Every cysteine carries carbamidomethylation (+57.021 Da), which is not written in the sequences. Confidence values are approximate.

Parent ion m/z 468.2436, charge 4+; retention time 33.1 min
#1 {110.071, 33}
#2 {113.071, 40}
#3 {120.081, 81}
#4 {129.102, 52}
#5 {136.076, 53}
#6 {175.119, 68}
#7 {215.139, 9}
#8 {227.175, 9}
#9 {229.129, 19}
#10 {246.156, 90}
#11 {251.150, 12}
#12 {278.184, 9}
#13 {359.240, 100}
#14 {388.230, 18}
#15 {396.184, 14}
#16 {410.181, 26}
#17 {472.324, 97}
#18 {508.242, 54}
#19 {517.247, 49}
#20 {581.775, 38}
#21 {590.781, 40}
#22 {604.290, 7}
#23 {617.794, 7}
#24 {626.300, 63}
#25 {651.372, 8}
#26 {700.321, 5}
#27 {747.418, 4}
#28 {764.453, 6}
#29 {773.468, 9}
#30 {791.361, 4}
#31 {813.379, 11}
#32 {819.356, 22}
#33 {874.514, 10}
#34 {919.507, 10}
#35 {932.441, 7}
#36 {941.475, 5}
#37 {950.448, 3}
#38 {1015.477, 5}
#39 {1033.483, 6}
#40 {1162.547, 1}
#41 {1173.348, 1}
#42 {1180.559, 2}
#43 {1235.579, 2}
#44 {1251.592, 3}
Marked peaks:
175.12	y1 +R
246.16	y2 +A
359.24	y3 +L
472.32	y4 +L
819.36	b7
410.18	b7^2
932.44	b8 +I
1033.48	b9 +T
517.25	b9^2
1180.56	b10 +F
590.78	b10^2
1251.59	b11 +A
626.30	b11^2
229.13	y2-NH3
773.47	y7-CH4SO
874.51	y8-CH4SO
1015.48	b9-H2O
508.24	b9-H2O^2
1162.55	b10-H2O
581.78	b10-H2O^2
791.36	a7
215.14	internal IT
227.18	internal LL
251.15	internal LH
110.07	imm(H)
120.08	imm(F)
Suggested sequence: GMLHQDHITFAM(ox)LLAR
Probability correct: 99%
Alternative assignments: none in contention
Calculated monoisotopic mass: 1868.9389 Da; Explained intensity: 77%; Bond coverage: 9 of 15; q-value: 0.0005; Neutral mass: 1868.945 Da

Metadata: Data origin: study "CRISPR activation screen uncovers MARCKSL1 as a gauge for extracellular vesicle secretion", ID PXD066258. Sample: Homo sapiens. Enzyme: trypsin. Fragmentation used: HCD.